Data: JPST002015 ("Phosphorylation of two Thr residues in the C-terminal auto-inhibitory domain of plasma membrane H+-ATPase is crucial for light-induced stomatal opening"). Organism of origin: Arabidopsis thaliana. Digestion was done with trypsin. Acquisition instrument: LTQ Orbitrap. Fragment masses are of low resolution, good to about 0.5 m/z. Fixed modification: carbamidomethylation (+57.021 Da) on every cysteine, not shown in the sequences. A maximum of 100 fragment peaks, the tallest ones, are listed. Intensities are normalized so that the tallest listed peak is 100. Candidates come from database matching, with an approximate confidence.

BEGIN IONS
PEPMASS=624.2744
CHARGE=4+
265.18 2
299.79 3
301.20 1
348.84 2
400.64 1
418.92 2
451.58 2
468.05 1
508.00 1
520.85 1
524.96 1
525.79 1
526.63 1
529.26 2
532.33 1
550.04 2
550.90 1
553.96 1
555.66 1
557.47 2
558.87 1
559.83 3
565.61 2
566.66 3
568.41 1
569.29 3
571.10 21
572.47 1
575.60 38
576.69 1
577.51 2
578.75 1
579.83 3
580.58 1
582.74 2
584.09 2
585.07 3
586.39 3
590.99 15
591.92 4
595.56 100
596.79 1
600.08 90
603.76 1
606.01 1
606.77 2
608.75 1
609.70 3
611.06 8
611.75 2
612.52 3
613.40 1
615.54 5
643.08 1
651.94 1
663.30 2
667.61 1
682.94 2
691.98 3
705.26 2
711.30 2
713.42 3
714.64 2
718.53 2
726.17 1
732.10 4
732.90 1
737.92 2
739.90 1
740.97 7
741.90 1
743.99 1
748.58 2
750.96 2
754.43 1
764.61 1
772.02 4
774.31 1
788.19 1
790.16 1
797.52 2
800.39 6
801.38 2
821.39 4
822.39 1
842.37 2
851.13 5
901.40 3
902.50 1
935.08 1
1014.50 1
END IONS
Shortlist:
* HKGS[Phospho]HS[Phospho]GTGGSVVELTSTSSHGPK | 75%
* HKGS[Phospho]HSGTGGS[Phospho]VVELTSTSSHGPK | 5%
* other | 20%
Protein match: ABC transporter G family member 34 (ABCG34, Q7PC87); Measured neutral mass: 2493.068 Da
Marked peaks (top candidate): b5-H3PO4++ = 265.18, b6-H3PO4++ = 348.84, y19-H3PO4+++ = 590.99, b18-H3PO4+++ = 595.56, precursor-H3PO4++++ = 600.08, b14-H3PO4++ = 691.98, y7 = 713.42, b14++ = 740.97, b15-H3PO4++ = 748.58, y16++ = 772.02, b15++ = 797.52, y8 = 800.39, y8 M+1 = 801.38, y9 = 901.40, y9 M+1 = 902.50